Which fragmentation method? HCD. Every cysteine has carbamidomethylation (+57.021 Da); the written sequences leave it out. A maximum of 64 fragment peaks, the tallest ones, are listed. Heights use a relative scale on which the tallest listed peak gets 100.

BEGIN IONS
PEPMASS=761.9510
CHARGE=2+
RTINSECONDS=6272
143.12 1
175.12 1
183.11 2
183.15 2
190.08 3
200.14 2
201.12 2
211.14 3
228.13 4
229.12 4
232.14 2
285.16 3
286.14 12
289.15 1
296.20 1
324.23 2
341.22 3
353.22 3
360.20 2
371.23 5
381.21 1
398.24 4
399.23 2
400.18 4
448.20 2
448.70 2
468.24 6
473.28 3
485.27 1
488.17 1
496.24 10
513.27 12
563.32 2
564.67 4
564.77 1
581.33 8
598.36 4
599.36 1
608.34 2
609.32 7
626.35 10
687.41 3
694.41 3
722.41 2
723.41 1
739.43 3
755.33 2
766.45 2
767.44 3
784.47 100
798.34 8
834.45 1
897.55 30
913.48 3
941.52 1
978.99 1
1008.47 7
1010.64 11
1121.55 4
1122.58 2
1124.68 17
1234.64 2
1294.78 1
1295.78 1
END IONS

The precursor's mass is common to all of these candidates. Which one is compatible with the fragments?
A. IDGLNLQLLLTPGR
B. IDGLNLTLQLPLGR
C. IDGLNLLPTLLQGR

Result: C, IDGLNLLPTLLQGR.

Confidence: high
Labelled peaks:
* 175.12 = y1
* 183.15 = internal LP-CO
* 200.14 = internal LN-CO
* 201.12 = a2
* 211.14 = internal LP
* 228.13 = internal LN
* 229.12 = b2
* 232.14 = y2
* 285.16 = internal GLN
* 286.14 = b3
* 324.23 = internal LLP
* 341.22 = internal LNL
* 360.20 = y3
* 371.23 = a4
* 381.21 = b4-H2O
* 398.24 = internal GLNL
* 399.23 = b4
* 400.18 = internal DGLN
* 473.28 = y4
* 485.27 = a5
* 496.24 = b5-NH3
* 513.27 = b5
* 598.36 = a6
* 608.34 = b6-H2O
* 609.32 = b6-NH3
* 626.35 = b6
* 687.41 = y6
* 722.41 = b7-NH3
* 739.43 = b7
* 766.45 = y7-H2O
* 767.44 = y7-NH3
* 784.47 = y7
* 897.55 = y8
* 1010.64 = y9
* 1124.68 = y10
* 1294.78 = y12
* 1295.78 = y12 13C